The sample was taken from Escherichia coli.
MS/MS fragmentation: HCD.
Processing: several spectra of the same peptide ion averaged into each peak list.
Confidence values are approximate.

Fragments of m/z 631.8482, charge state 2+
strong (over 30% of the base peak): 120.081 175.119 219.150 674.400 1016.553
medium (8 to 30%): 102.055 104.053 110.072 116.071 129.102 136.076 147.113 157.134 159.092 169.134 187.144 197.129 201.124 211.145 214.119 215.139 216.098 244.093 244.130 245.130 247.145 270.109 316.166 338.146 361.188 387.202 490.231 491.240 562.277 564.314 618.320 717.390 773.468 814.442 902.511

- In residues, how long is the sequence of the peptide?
  Residue count: 11.

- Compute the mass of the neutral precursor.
  From (m/z − 1.00728) × 2 we get 1261.682 Da.

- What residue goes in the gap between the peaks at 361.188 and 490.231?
  Peak-to-peak difference 129.043; matches glutamate (E), residue mass 129.043.

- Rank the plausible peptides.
  FVNEVPFAAIR
Confidence: 0.99

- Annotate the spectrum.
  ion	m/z
E immonium	102.055
F immonium	120.081
VP-CO internal	169.134
y(1)	175.119
VP internal	197.129
VN internal	214.119
NE-CO internal	216.098
a(2)	219.150
NE internal	244.093
PF internal	245.130
b(2)	247.145
PFA internal	316.166
b(3)	361.188
PFAA internal	387.202
b(4)	490.231
y(6)	674.400
y(7)	773.468
y(8)	902.511
y(9)	1016.553

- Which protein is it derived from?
  UPF0597 protein YhaM (yhaM, P42626), residues 192 to 202.

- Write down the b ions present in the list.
  b2, b3 and b4.

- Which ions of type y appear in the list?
  y1, y6, y7, y8 and y9.

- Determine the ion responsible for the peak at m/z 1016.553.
  Ion y(9) is the peak at m/z 1016.553: the last 9 residues (NEVPFAAIR), charge 1+.